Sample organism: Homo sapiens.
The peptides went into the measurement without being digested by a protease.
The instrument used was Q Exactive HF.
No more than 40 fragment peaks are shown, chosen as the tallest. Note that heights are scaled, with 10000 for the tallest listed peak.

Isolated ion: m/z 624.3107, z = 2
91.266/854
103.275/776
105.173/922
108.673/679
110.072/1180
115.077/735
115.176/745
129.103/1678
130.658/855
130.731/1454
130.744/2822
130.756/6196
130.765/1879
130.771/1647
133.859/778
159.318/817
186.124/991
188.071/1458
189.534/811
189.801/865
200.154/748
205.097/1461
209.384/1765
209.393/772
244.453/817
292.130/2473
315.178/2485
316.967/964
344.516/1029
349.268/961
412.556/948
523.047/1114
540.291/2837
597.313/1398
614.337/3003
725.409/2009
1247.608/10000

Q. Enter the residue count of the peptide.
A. The peptide is 12 residues long.

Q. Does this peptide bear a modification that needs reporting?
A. No modification to report.

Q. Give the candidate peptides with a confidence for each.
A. RSAPQGKGSSSW
P(correct): 99%

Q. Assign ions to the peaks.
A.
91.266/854 n/a
103.275/776 n/a
105.173/922 n/a
108.673/679 n/a
110.072/1180 n/a
115.077/735 n/a
115.176/745 n/a
129.103/1678 n/a
130.658/855 n/a
130.731/1454 n/a
130.744/2822 n/a
130.756/6196 n/a
130.765/1879 n/a
130.771/1647 n/a
133.859/778 n/a
159.318/817 n/a
186.124/991 n/a
188.071/1458 n/a
189.534/811 n/a
189.801/865 n/a
200.154/748 n/a
205.097/1461 y1
209.384/1765 n/a
209.393/772 n/a
244.453/817 n/a
292.130/2473 y2
315.178/2485 b3
316.967/964 n/a
344.516/1029 n/a
349.268/961 n/a
412.556/948 n/a
523.047/1114 n/a
540.291/2837 b5
597.313/1398 b6
614.337/3003 n/a
725.409/2009 b7
1247.608/10000 n/a